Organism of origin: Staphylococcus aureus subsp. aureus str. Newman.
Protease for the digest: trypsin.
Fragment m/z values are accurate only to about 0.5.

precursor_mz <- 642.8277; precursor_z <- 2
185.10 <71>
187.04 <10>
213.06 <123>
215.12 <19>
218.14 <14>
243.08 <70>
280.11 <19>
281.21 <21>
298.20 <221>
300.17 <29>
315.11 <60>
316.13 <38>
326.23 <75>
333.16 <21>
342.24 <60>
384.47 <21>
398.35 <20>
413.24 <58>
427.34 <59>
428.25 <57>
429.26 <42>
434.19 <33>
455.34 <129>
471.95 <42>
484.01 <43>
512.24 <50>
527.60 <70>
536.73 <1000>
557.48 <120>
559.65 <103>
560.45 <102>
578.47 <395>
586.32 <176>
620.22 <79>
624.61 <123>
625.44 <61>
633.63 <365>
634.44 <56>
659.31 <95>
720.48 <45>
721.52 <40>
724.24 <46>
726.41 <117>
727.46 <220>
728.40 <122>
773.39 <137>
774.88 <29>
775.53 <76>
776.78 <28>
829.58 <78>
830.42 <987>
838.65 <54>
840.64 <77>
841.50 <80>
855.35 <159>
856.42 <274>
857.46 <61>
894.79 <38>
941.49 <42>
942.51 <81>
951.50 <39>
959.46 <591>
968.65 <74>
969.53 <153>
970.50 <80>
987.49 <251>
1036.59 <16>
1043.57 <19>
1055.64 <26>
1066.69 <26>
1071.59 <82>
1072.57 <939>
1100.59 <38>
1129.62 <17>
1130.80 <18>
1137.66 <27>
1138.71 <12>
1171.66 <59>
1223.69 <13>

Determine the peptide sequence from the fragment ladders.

The precursor at m/z 642.8277, charge 2+, has a neutral mass of 1283.641 Da.

Reading the y ions from the C-terminus, with water plus a proton (19.018) as the start:
y(n) 413.24: +394.22 = an unassigned stretch
y(n) 659.31: +246.07 = a mass that would fit D + M, or F + V, or M(+15.99) + V
y(n) 773.39: +114.08 = N
y(n) 830.42: +57.03 = G
y(n) 959.46: +129.04 = E
y(n) 1072.57: +113.11 = L/I
y(n) 1171.66: +99.09 = V
Delta (MH+ - last y): 112.99 = L/I

Beginning at a proton (1.007), read the b ions from the N-terminus:
b2 213.06: +212.05 = a mass that would fit D + P, or L/I + V
b3 326.23: +113.17 = L/I
b4 455.34: +129.11 = E
b5 512.24: +56.90 = G
b(n) 987.49: +475.25 = an unassigned stretch
b(n) 1100.59: +113.10 = L/I
The last b ion falls 166.05 short of MH+ minus water, which corresponds to an unassigned stretch

b 987.49 plus y 413.24 differs from the neutral mass plus two protons by 115.07 = D

Putting the steps together: LVLEGN(246.07 Da)DL(166.05 Da). This is not a full sequence. L is written for L/I.

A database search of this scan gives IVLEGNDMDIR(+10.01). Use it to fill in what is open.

246.07 = DM (calculated 246.067)
166.05 = R(+10.01) (calculated 166.109)
Its calculated mass is 1283.642 Da, and the precursor gives 1283.641.

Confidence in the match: 99%
Marked peaks:
536.73 y9(2+)
830.42 y7
1072.57 y9
959.46 y8
633.63 prec-H2O(2+)
987.49 b9
298.20 y2 or a3
586.32 y10(2+)
855.35 b8-NH3
969.53 b9-H2O
773.39 y6
455.34 b4
213.06 b2
659.31 y5
942.51 y8-NH3
326.23 b3
427.34 a4
1171.66 y10
413.24 y3
512.24 b5
941.49 y8-H2O
1100.59 b10
281.21 y2-NH3